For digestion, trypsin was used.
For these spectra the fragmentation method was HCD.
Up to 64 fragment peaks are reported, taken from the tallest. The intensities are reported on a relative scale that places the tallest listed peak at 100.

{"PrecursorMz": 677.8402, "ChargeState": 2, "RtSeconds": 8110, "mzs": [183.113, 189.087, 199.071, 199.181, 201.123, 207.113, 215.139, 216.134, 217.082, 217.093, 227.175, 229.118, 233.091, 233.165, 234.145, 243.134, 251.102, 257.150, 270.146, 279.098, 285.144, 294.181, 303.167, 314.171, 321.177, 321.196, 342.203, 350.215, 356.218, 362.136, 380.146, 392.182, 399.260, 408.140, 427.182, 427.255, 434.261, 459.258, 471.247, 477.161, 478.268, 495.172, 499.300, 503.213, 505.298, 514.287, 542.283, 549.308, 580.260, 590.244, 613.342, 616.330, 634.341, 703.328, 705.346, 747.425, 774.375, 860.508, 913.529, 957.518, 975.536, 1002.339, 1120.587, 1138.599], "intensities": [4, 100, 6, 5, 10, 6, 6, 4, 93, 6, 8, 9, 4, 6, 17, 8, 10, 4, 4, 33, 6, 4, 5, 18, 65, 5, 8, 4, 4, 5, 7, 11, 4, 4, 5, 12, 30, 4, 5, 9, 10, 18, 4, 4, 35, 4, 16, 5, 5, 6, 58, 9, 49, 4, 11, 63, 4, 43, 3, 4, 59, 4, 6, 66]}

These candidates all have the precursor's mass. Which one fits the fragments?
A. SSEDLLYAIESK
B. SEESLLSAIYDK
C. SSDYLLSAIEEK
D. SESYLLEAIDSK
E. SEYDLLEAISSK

Best fit: E
Per candidate, the matched b and y ions number 1 for A, 2 for B, 0 for C, 4 for D and 12 for E.

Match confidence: 99%
Fragment matches: 183.113: internal IS-H2O | 189.087: a2 | 199.071: b2-H2O | 199.181: internal LL-CO | 201.123: internal IS | 215.139: internal LE-CO | 216.134: y2-H2O | 217.082: b2 | 227.175: internal LL | 229.118: internal DL | 234.145: y2 | 243.134: internal LE | 251.102: internal YD-CO | 279.098: internal YD | 303.167: y3-H2O | 314.171: internal LEA | 321.177: y3 | 342.203: internal DLL | 356.218: internal LLE | 362.136: b3-H2O | 380.146: b3 | 392.182: internal YDL | 408.140: internal EYD | 427.255: internal LLEA | 434.261: y4 | 471.247: internal DLLE | 477.161: b4-H2O | 495.172: b4 | 505.298: y5 | 590.244: b5-H2O | 616.330: y6-H2O | 634.341: y6 | 703.328: b6-H2O | 747.425: y7 | 860.508: y8 | 957.518: y9-H2O | 975.536: y9 | 1120.587: y10-H2O | 1138.599: y10